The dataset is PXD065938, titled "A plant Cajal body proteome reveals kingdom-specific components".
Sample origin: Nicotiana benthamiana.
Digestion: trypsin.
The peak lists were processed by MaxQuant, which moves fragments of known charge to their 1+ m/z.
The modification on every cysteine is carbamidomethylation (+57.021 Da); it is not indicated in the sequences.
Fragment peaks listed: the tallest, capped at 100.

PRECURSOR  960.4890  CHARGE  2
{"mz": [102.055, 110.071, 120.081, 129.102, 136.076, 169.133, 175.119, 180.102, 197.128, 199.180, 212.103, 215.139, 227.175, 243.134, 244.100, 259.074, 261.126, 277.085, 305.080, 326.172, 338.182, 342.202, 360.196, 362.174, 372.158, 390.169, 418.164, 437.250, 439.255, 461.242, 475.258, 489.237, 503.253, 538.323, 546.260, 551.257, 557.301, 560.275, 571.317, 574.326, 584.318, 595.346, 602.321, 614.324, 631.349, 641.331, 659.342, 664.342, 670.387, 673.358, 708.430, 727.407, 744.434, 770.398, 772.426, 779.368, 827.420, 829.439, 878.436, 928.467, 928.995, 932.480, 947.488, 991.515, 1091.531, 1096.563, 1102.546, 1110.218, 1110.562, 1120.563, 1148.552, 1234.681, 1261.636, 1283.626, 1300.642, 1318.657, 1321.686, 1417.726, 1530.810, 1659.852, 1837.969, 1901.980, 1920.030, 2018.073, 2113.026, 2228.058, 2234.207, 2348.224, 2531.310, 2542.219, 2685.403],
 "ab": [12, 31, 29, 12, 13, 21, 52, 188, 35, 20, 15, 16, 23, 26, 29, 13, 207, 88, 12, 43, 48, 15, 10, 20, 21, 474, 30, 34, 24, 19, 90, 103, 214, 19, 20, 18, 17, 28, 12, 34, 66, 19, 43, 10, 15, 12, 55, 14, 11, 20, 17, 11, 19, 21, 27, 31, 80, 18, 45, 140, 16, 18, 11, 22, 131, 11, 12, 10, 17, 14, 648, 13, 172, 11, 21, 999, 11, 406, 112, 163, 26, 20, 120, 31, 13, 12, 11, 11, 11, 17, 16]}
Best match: IM(+15.99)ELVGLGYTGWFVYR
Estimated confidence: 0.99
Chemical formula: C92H134N20O23S
Cleavages seen: 14 of 15
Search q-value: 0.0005
Peak assignments: 175.119 (y1+ +R), 338.182 (y2+ +Y), 437.250 (y3+ +V), 584.318 (y4+ +F), 770.398 (y5+ +W), 827.420 (y6+ +G), 928.467 (y7+ +T), 1091.531 (y8+ +Y), 1148.552 (y9+ +G), 1261.636 (y10+ +L), 1318.657 (y11+ +G), 1417.726 (y12+ +V), 1530.810 (y13+ +L), 1659.852 (y14+ +E), 261.126 (b2+ +IM(+15.99)), 390.169 (b3+ +E), 503.253 (b4+ +L), 602.321 (b5+ +V), 659.342 (b6+ +G), 772.426 (b7+ +L), 1300.642 (y11-H2O+), 197.128 (b2-CH4SO+), 326.172 (b3-CH4SO+), 372.158 (b3-H2O+), 439.255 (b4-CH4SO+), 538.323 (b5-CH4SO+), 595.346 (b6-CH4SO+), 641.331 (b6-H2O+), 708.430 (b7-CH4SO+), 362.174 (a3+), 475.258 (a4+), 574.326 (a5+), 631.349 (a6+), 744.434 (a7+), 215.139 (int. EL-CO), 243.134 (int. EL), 259.074 (int. M(+15.99)E-H2O), 277.085 (int. M(+15.99)E), 342.202 (int. ELV), 489.237 (int. M(+15.99)ELV), 102.055 (immonium E), 120.081 (immonium F), 136.076 (immonium Y)